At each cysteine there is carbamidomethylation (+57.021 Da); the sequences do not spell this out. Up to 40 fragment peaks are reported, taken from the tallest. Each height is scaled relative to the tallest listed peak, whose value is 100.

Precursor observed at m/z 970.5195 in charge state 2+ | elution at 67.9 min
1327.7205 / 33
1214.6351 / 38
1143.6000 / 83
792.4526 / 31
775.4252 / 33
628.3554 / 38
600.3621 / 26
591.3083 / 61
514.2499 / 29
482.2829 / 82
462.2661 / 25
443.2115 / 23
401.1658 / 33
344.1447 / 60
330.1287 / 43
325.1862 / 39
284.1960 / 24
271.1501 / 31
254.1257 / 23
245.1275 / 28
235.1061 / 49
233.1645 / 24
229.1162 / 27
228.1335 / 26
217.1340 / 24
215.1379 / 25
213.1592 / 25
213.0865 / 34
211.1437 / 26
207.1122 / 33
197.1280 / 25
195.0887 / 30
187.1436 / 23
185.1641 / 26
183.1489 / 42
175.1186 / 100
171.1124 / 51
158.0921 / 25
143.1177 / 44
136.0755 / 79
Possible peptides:
#1 AVIDDVLAPLNLDEISSR (0.99)
Mods: none
Precursor mass error: -0.9 ppm
Bonds covered: 9 of 17
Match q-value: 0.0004
Order taken from the database: A1-V2, P9-D13, I15-S17
Peak labels:
- 143.1177: a2
- 158.0921: y1-NH3
- 171.1124: b2
- 175.1186: y1
- 284.1960: b3
- 325.1862: internal-PLN
- 330.1287: internal-DDV
- 344.1447: internal-IDD
- 443.2115: internal-VIDD
- 462.2661: y4
- 514.2499: b5
- 591.3083: y5
- 1143.6000: y10
- 1214.6351: y11
- 1327.7205: y12

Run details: Proteins were proteolysed with trypsin. These are HCD spectra.